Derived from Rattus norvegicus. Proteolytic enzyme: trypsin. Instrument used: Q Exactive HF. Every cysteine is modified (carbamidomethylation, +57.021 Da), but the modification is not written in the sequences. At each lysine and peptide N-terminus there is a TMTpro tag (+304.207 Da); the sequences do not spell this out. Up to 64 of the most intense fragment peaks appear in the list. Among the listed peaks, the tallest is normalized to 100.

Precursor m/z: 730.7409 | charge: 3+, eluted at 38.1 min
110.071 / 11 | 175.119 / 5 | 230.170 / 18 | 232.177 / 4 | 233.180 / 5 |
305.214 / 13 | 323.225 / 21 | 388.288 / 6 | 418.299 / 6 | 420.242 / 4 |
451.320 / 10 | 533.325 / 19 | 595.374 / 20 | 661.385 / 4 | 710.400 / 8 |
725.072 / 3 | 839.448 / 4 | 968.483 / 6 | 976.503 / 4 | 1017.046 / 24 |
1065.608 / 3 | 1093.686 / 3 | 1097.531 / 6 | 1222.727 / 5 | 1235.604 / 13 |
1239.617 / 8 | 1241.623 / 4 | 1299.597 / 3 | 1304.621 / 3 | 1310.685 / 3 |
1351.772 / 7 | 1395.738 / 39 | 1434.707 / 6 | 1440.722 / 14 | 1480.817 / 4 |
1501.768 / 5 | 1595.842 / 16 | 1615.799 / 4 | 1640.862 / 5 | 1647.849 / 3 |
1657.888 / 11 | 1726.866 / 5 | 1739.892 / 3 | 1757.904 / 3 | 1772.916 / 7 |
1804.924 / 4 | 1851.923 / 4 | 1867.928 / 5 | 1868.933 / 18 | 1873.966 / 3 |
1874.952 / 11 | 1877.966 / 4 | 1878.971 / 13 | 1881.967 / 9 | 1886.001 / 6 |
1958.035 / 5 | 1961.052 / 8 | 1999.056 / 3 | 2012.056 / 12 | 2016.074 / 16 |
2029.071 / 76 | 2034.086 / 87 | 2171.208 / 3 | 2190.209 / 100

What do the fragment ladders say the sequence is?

The precursor's neutral mass is 2189.201 Da, given m/z 730.7409 and charge 3+.

In the y series, reading runs from the C-terminus and begins at water plus a proton (19.018):
y1 451.320: +432.302 = K(+304.21)
y3 595.374: +144.054 = possibly G + S (order not shown)
y4 710.400: +115.026 = D
y5 839.448: +129.048 = E
y6 968.483: +129.035 = E
y7 1097.531: +129.048 = E
y9 1657.888: +560.357 = possibly K(+304.21) + Q (order not shown)
y10 1772.916: +115.028 = D
How far from the last y ion to MH+? 417.29 = L/I with the terminal +304.21

Starting from a proton (1.007), the b series reads from the N-terminus:
b1 418.299: +417.292 = L/I with the terminal +304.21
b2 533.325: +115.026 = D
b3 661.385: +128.060 = Q
b4 1093.686: +432.301 = K(+304.21)
b5 1222.727: +129.041 = E
b6 1351.772: +129.045 = E
b7 1480.817: +129.045 = E
b8 1595.842: +115.025 = D
b10 1739.892: +144.050 = possibly G + S (order not shown)
Remainder from the last b ion to MH+ minus water: 432.31 = K(+304.21)

Putting the steps together: LDQKEEED<144.050>K. This is not a full sequence. Any L could be I.

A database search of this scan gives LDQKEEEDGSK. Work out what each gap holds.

144.050: GS, 144.053 by calculation
The whole peptide comes to 2189.200 Da, against 2189.201 measured.

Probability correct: 99%
Annotated peaks:
mz,ion
2190.209,precursor
595.374,y3
533.325,b2
1595.842,b8
305.214,intact tag
1657.888,y9
451.320,y1
710.400,y4
1772.916,y10
1351.772,b6
1097.531,y7
418.299,b1
968.483,y6
1640.862,y9-NH3
1222.727,b5
661.385,b3
839.448,y5
1480.817,b7
1739.892,b10
1093.686,b4
725.072,precursor-NH3³⁺